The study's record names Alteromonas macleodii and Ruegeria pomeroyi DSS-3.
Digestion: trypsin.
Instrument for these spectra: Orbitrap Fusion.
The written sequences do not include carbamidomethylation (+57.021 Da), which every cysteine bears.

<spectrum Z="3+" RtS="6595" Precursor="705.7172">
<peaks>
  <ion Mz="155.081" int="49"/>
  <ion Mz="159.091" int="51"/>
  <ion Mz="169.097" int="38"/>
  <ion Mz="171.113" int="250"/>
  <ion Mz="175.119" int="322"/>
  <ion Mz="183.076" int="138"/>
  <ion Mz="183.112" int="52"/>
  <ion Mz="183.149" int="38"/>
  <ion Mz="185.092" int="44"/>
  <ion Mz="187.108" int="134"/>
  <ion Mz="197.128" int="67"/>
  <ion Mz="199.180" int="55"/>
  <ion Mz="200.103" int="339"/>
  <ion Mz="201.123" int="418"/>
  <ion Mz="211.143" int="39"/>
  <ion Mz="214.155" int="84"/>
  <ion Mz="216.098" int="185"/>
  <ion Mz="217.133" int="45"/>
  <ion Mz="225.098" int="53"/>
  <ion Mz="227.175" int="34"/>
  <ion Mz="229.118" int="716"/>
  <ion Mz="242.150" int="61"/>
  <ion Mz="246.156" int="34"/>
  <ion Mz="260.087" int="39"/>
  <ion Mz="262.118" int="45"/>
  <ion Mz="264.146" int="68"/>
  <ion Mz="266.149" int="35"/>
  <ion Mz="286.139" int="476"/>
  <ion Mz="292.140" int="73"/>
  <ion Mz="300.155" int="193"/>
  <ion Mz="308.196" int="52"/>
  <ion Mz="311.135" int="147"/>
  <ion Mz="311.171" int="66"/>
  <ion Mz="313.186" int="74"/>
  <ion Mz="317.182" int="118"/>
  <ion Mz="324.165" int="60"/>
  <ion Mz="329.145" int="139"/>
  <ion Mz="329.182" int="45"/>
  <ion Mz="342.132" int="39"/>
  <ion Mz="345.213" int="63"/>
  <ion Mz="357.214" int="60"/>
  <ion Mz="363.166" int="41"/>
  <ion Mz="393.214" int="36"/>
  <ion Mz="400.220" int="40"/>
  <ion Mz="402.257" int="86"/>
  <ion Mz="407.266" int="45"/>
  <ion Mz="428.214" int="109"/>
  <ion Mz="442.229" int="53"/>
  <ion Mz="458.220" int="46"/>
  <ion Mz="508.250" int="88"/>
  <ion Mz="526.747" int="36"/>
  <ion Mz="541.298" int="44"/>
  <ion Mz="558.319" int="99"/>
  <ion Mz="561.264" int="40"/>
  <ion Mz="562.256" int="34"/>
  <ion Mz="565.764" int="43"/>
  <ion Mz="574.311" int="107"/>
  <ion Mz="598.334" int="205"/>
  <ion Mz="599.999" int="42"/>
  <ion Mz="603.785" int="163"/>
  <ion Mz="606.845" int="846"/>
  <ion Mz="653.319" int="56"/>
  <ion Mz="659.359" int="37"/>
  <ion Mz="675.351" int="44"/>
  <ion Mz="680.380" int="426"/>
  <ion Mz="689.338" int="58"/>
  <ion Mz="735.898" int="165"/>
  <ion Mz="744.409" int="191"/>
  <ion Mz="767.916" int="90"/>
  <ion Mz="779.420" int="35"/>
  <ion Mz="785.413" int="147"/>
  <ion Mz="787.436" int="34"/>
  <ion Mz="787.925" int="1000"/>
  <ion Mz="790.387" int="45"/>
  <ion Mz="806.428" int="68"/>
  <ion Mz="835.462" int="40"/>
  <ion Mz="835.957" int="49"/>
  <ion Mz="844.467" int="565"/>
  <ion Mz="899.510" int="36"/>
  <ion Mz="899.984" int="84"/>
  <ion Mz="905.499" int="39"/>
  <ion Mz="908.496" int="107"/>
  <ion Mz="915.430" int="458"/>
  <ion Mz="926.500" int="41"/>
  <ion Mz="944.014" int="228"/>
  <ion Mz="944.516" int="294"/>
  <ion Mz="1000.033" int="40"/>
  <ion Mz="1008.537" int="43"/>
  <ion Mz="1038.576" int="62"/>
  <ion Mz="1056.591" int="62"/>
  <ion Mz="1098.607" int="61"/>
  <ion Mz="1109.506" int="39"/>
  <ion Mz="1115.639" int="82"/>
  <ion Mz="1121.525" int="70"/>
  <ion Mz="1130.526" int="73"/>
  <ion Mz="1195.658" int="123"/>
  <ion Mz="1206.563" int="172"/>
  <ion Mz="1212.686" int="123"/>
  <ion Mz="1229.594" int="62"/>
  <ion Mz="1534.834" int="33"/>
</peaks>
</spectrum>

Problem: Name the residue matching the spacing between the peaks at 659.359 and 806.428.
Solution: A residue mass of 147.068, that of phenylalanine (F), matches the observed gap of 147.069.

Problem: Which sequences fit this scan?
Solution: VEAQLSQFPPLVFAGEARR
Confidence in the match: very strong, 99%

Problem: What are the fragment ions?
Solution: {"175.119": "y1", "402.257": "y3", "659.359": "y6", "806.428": "y7", "905.499": "y8", "1115.639": "y10", "558.319": "y10^2", "1212.686": "y11", "606.845": "y11^2", "680.380": "y12^2", "744.409": "y13^2", "787.925": "y14^2", "844.467": "y15^2", "908.496": "y16^2", "944.014": "y17^2", "1008.537": "y18^2", "229.118": "b2", "300.155": "b3", "428.214": "b4", "541.298": "b5", "1098.607": "y10-NH3", "1195.658": "y11-NH3", "598.334": "y11-NH3^2", "735.898": "y13-NH3^2", "835.462": "y15-H2O^2", "835.957": "y15-NH3^2", "899.984": "y16-NH3^2", "201.123": "a2", "400.220": "a4", "183.149": "int(PL-CO)", "200.103": "int(AQ)", "211.143": "int(PL)", "214.155": "int(QL-CO)", "216.098": "int(SQ)", "242.150": "int(QL)", "308.196": "int(PPL)", "311.135": "int(EAQ-H2O)", "311.171": "int(QLS-H2O)", "313.186": "int(AQL)", "329.145": "int(EAQ)", "329.182": "int(QLS)", "363.166": "int(SQF)", "407.266": "int(PPLV)", "442.229": "int(EAQL)", "944.516": "y17^2+i"}
Likely co-fragmented peptide: GLDVPSVSHVFNFDVPGHPEDYVHR, 4+, precursor 705.59. Ions: b2 171.113, b3 286.139, y4 574.311, y5 689.338, y7 915.430, y9 1109.506, y10 1206.563